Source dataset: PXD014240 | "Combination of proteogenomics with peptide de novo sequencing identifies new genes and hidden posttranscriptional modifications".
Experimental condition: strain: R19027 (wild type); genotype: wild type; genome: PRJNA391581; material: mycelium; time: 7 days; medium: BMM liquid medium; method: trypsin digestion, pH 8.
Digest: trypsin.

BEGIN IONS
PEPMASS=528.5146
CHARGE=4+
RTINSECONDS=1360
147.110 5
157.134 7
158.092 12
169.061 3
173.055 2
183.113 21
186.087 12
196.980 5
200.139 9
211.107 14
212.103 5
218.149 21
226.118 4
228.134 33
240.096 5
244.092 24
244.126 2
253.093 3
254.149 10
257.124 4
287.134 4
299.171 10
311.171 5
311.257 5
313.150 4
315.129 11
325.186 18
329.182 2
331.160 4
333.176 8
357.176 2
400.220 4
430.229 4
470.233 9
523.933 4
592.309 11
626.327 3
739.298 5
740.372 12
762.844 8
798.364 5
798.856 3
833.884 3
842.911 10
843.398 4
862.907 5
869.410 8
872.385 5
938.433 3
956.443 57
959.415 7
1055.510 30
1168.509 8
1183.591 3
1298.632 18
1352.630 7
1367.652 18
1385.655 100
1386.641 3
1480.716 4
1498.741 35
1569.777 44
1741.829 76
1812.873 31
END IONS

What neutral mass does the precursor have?
Using (m/z − 1.00728) × 4, the mass is 2110.029 Da.

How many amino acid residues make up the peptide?
A total of 20 residues.

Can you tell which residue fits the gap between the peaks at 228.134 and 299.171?
They sit 71.037 apart, and that matches alanine (A) (residue mass 71.037).

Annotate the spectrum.
147.110: y1
218.149: y2
333.176: y3
470.233: y4
626.327: y5
740.372: y6
869.410: y7
956.443: y8
1055.510: y9
1183.591: y10
592.309: y10++
1298.632: y11
1385.655: y12
1498.741: y13
1569.777: y14
523.933: y14+++
842.911: y15++
1741.829: y16
1812.873: y17
228.134: b2
299.171: b3
938.433: y8-H2O
1367.652: y12-H2O
1480.716: y13-H2O
862.907: y16-NH3++
211.107: b2-NH3
200.139: a2
158.092: int NA-CO
173.055: int GD
186.087: int NA
244.092: int EN
244.126: int DK
253.093: int HD
257.124: int NAA
313.150: int SDK-H2O
315.129: int AAGD
331.160: int SDK
357.176: int GDAI
430.229: int SDKV

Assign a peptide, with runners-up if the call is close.
LNAAGDAISDKVSENK[Formyl]HDAK
Estimated confidence: high, 90%

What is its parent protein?
Glucose-repressible protein (SMACR_02601, A0A8S9A659), residues 42 to 61; the same sequence is also encoded elsewhere (other genes: 1).